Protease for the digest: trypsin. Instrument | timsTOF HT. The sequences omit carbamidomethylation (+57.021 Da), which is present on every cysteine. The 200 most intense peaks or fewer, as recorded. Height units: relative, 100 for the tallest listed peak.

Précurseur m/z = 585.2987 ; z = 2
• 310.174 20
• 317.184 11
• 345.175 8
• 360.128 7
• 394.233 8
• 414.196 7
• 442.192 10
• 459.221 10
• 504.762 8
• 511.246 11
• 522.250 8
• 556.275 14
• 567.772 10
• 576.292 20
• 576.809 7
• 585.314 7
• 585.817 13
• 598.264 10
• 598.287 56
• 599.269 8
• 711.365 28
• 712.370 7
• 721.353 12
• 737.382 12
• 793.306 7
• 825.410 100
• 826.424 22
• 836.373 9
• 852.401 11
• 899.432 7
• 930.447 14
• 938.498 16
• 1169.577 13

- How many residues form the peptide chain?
  11 residues in total.

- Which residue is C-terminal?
  K (lysine).

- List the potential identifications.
  1) SGSINLSNSYK	0.99

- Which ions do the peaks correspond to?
  310.174: y(2)
511.246: y(4)
598.287: y(5)
711.365: y(6)
825.410: y(7)
938.498: y(8)
345.175: b(4)
459.221: b(5)
504.762: y(9)-NH3 2+
442.192: b(5)-NH3
317.184: a(4)
576.292: precursor-H2O 2+
1169.577: precursor
712.370: y(6) iso1

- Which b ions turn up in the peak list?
  b4 and b5.

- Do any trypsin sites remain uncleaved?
  Zero missed sites.

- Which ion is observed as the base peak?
  Peak at m/z 825.410, assigned y(7): the last 7 residues (NLSNSYK), charge 1+.

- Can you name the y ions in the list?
  y2, y4, y5, y6, y7 and y8.